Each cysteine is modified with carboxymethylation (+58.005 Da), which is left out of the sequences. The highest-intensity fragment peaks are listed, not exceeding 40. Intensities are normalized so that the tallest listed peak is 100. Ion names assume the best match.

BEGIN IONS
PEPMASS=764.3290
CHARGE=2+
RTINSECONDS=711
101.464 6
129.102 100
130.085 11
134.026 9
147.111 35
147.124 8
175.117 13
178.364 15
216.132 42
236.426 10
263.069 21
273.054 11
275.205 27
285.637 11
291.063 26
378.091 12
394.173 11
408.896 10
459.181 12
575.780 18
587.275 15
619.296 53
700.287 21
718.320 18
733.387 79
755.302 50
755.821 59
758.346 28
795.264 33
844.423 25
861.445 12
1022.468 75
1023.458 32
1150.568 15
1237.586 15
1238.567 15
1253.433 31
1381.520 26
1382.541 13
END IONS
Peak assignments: 147.111: y(1) +K, 275.205: y(2) +K, 733.387: y(6), 861.445: y(7) +Q, 1022.468: y(8) +C, 1150.568: y(9) +K, 575.780: y(9)^2+, 1237.586: y(10) +S, 619.296: y(10)^2+, 291.063: b(2) +CE, 378.091: b(3) +S, 795.264: b(6) +KCQ, 1253.433: b(10), 1381.520: b(11) +K, 129.102: y(1)-H2O, 130.085: y(1)-NH3, 844.423: y(7)-NH3, 273.054: b(2)-H2O, 134.026: a(1), 263.069: a(2), 755.821: precursor-NH3^2+, 216.132: int SK
Best match: CESKCQPSCLKK
Confidence: almost certain, 99%
Runners-up: n/a
Mods: only the fixed ones | Molecular formula: C60H102N16O24S3 | Theoretical neutral mass: 1526.6415 Da | Mass error: +1.3 ppm

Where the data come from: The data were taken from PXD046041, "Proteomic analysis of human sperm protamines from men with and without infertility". Source organism: Homo sapiens. The sample: material: sperm; extract: acid-extracted protamines, gel bands of protamine 1 and 2. Proteins were cut into peptides with trypsin. MS/MS acquired on Orbitrap Fusion Lumos.